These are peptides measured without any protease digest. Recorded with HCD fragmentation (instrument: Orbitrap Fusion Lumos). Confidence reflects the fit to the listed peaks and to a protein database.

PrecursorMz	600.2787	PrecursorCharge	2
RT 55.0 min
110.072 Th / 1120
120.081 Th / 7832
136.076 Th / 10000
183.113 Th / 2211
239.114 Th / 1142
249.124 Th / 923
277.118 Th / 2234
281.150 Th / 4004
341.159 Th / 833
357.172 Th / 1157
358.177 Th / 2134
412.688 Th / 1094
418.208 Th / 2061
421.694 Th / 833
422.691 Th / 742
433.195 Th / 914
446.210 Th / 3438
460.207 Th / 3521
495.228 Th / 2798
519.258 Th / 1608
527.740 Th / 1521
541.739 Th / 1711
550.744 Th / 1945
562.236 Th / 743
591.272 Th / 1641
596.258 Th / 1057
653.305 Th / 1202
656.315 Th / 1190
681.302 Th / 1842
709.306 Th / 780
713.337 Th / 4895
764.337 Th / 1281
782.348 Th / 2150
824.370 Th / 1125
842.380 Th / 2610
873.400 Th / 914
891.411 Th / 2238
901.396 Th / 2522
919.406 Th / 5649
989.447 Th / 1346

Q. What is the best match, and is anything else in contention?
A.
#1 [Gln->pyro-Glu]-QVFEGHTHYV: high, 99%

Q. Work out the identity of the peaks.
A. 281.150 y2; 418.208 y3; 519.258 y4; 656.315 y5; 713.337 y6; 357.172 y6 2+; 842.380 y7; 421.694 y7 2+; 989.447 y8; 495.228 y8 2+; 358.177 b3; 681.302 b6; 782.348 b7; 919.406 b8; 460.207 b8 2+; 541.739 b9 2+; 824.370 y7-H2O; 412.688 y7-H2O 2+; 764.337 b7-H2O; 901.396 b8-H2O; 183.113 a2; 653.305 a6; 891.411 a8; 591.272 parent-H2O 2+; 239.114 int. HT; 249.124 int. FE-CO; 277.118 int. FE; 433.195 int. GHTH; 110.072 imm(H); 120.081 imm(F); 136.076 imm(Y)

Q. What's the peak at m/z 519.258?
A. That's y4 at m/z 519.258, in other words the last 4 residues (THYV), charge 1+.

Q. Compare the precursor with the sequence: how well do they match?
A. Expected m/z 600.2776; deviation +1.8 ppm.

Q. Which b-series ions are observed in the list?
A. b3, b6, b7, b8 and b9.